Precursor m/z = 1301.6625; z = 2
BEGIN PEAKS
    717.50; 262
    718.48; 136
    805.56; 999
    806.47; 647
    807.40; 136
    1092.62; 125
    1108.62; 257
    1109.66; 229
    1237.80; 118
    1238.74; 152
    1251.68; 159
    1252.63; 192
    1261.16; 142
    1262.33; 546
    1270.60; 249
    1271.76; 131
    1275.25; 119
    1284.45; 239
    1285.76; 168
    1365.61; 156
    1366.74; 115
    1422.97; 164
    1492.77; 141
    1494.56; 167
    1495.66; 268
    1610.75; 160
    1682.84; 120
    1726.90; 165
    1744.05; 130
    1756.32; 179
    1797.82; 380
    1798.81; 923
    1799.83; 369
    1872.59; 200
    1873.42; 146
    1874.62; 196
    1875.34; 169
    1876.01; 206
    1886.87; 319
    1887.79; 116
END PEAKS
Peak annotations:
b4 717.50
b4 iso1 718.48
y7 805.56
y7 iso1 806.47
b7 1108.62
b7 iso1 1109.66
b8 1237.80
y11 1251.68
y12 1365.61
y12 iso1 1366.74
y13 1494.56
b12 1682.84
b13 1797.82
ID: (+304.21)-ALLDYLDENTETDPSLVFSR
P(correct): 90%
Chemical formula: C109[13C]7H181N25[15N]2O40
Theoretical neutral mass: 2601.3135 Da
Bonds covered: 6 of 19
Protein match: Nipped-B-like protein (NIPBL, Q6KC79)
Residues the ladder does not order: A1-D4, Y5-D7, T10-T12, P14-R20

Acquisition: Origin (species): Homo sapiens. Sample conditions: strain: HEK293T; material: cultured cells; extract: AHA-labelled newly synthesized proteins, streptavidin enrichment. Protease for the digest: trypsin. Which instrument and fragmentation? Orbitrap Fusion Lumos and CID. Fragments were measured at unit resolution, so match them within 0.5 m/z.